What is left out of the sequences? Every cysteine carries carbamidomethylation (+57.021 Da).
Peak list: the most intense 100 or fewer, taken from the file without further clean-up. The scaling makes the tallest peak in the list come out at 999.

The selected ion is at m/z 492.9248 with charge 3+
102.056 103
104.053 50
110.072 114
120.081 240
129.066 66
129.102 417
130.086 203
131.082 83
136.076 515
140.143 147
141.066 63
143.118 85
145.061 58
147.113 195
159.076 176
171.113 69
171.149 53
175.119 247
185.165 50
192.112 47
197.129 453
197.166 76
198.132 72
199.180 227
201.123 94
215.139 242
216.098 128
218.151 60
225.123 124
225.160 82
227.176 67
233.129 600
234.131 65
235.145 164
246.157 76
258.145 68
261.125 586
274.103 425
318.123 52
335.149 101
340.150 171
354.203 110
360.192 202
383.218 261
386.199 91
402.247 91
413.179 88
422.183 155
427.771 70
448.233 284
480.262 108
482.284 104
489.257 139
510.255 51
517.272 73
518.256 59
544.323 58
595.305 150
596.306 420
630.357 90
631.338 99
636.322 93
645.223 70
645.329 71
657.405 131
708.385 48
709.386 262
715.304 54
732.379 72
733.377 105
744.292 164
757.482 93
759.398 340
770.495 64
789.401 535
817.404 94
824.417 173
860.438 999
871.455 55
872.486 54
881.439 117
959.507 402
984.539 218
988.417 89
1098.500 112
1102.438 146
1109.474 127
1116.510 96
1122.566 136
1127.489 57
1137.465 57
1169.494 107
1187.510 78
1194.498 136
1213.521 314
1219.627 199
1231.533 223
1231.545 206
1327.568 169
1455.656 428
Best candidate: SGLPYVAGSYVHAR (prob. 0.99)
Calculated mass: 1475.7521 Da
Share of listed intensity explained: 27%
Bonds covered: 11 of 13
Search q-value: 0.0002
Observed mass: 1475.753 Da
Order not shown by the fragments: S1-G2, S9-Y10
Assigned peaks:
110.072: immonium H
136.076: immonium Y
145.061: b2
175.119: y1
192.112: y3(2+)
216.098: internal AGS
246.157: y2
258.145: b3
360.192: internal PYV
383.218: y3
386.199: y7-18(2+)
480.262: y9(2+)
482.284: y4
518.256: b5
732.379: y6
789.401: y7
860.438: y8
959.507: y9
1122.566: y10
1219.627: y11

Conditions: The sample was sourced from Trypanosoma brucei. Enzymatic digestion was performed using trypsin. Recorded on Q Exactive. The software merged each recognised isotope cluster into one peak at charge 1.